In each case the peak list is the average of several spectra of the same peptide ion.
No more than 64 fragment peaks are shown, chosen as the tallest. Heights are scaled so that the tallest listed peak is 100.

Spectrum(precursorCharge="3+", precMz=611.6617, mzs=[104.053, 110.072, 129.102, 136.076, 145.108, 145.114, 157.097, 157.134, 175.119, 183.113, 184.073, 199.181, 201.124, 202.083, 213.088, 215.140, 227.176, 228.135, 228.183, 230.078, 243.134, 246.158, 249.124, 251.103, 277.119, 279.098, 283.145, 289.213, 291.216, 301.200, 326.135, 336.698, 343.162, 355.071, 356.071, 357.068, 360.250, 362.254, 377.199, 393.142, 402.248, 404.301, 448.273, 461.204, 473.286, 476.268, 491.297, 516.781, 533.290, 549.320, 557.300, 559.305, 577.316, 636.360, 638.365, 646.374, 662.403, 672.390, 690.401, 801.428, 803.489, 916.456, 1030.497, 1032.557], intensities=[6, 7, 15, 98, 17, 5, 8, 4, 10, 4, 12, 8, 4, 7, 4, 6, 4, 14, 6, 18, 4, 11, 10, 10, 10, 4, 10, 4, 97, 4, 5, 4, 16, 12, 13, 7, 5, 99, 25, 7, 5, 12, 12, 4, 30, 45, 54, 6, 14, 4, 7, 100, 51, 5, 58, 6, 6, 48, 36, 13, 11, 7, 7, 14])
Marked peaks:
y1 +K(+144.10)	291.22
y2 +A	362.25
y3 +E	491.30
y4 +F	638.37
y5 +Y	801.43
y6 +D	916.46
y7 +N	1030.50
b1 +(+144.10)-T	246.16
b2 +M	377.20
b3 +V	476.27
b4 +T	577.32
b5 +I	690.40
b6 +I	803.49
b8 +ND	1032.56
y3-H2O	473.29
b4-H2O	559.31
b5-H2O	672.39
a3	448.27
a4	549.32
a5	662.40
VT-H2O internal	183.11
II-CO internal	199.18
VT internal	201.12
ND-CO internal	202.08
TI internal	215.14
II internal	227.18
IN internal	228.14
ND internal	230.08
FE-CO internal	249.12
DY-CO internal	251.10
FE internal	277.12
DY internal	279.10
IND internal	343.16
NDY internal	393.14
immonium M	104.05
immonium Y	136.08
tag ion	145.11
Proposed peptide: (+144.10)-TMVTIINDYFEAK(+144.10)
How sure: high
Modified residues: an iTRAQ 4-plex tag on the N-terminus and an iTRAQ 4-plex tag on K13; Molecular formula: C78[13C]6H133N17[15N]2O24S; Theoretical neutral mass: 1831.9634 Da; Cleavages seen: 12 of 12

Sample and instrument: The analysed material came from Plasmodium falciparum. How were the ions fragmented? By HCD.